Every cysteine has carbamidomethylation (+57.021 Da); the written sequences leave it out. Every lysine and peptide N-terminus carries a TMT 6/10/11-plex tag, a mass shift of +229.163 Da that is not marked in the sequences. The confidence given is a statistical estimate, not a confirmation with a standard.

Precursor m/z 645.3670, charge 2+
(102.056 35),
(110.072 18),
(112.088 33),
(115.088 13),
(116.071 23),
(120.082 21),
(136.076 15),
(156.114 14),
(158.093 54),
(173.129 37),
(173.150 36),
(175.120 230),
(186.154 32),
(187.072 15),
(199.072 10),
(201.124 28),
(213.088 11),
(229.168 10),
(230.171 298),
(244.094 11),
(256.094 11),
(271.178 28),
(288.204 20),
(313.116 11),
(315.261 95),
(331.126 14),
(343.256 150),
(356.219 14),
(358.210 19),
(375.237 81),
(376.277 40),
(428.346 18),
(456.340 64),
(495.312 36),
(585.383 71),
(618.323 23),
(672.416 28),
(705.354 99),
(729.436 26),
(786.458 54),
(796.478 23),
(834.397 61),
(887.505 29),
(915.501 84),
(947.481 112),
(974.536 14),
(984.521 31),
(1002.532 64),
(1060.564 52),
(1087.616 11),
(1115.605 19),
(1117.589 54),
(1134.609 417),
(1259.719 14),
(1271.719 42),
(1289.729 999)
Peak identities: 175.120 is y1 | 288.204 is y2 | 375.237 is y3 | 618.323 is y6 | 705.354 is y7 | 834.397 is y8 | 947.481 is y9 | 343.256 is b1 | 456.340 is b2 | 585.383 is b3 | 672.416 is b4 | 729.436 is b5 | 786.458 is b6 | 915.501 is b7 | 1002.532 is b8 | 158.093 is y1-17 | 271.178 is y2-17 | 358.210 is y3-17 | 984.521 is b8-18 | 315.261 is a1 | 428.346 is a2 | 887.505 is a7 | 974.536 is a8 | 1289.729 is parent | 244.094 is int GGE | 331.126 is int ESGG | 102.056 is Imm-E | 112.088 is Imm-R-17 | 230.171 is cleaved tag
What it could be: {"LIESGGESLR": "99%"}
Elemental formula: C52[13C]4H97N14[15N]O19
Monoisotopic mass: 1288.7190 Da
Precursor error: +0.4 ppm
Explained intensity: 73%
Cleavages seen: 9 of 9
Observed mass: 1288.719 Da
Specificity: one end was not made by the enzyme
Order taken from the database: none

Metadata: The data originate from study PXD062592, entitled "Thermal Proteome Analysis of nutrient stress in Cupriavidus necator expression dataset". Source organism: Cupriavidus necator H16. Conditions of this sample: strain: H16; material: cells. The proteins had been digested by trypsin. Source instrument: Q Exactive. The software merged each recognised isotope cluster into one peak at charge 1.